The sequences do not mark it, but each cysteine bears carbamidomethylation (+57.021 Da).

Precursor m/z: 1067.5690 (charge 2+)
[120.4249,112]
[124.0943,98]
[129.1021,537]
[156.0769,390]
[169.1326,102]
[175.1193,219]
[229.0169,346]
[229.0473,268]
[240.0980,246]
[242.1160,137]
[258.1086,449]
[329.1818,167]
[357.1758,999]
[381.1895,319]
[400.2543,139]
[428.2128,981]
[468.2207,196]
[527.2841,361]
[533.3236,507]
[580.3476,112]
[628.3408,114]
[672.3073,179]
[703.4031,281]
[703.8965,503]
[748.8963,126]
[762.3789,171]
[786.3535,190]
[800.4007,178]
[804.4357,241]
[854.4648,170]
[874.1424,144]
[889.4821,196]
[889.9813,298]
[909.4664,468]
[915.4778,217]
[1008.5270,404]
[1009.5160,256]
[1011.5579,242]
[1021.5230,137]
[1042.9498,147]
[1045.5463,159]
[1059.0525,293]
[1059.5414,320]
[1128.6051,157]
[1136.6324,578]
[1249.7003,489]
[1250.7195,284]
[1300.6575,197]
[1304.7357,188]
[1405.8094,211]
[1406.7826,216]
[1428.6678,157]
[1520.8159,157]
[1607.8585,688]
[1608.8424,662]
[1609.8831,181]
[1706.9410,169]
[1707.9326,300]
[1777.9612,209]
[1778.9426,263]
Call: [Acetyl]-ASGVAVSDGVIKVFNDMKVR
How sure: 99%
Could also be: none
PTMs: acetylation on the N-terminus
Elemental formula: C93H156N26O29S
Precursor error: -0.8 ppm
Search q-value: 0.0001
Protein match: Cofilin-1 (CFL1, P23528)
Protein positions: 2-21
Order not shown by the fragments: A1-G3, N15-D16, M17-V19
Explained peaks:
175.1193 y1
240.0980 b3-H2O
258.1086 b3
329.1818 a4
357.1758 b4
428.2128 b5
527.2841 b6
533.3236 y4
703.4031 y12^2
762.3789 y6
786.3535 b9
804.4357 y14^2
889.4821 y16^2
889.9813 y16^2 isotope
909.4664 y7
1008.5270 y8
1059.0525 prec-NH3^2
1136.6324 y9
1249.7003 y10
1405.8094 y12
1520.8159 y13
1607.8585 y14
1706.9410 y15
1707.9326 y15 isotope
1777.9612 y16

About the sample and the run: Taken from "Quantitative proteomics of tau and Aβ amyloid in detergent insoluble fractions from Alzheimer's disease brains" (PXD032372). The sample originates from Homo sapiens. Experimental condition: material: frontal cortex; clinical group: Alzheimer's disease. The digest was prepared with Lys-N. The instrument in this experiment was Orbitrap Eclipse; ions were fragmented by HCD.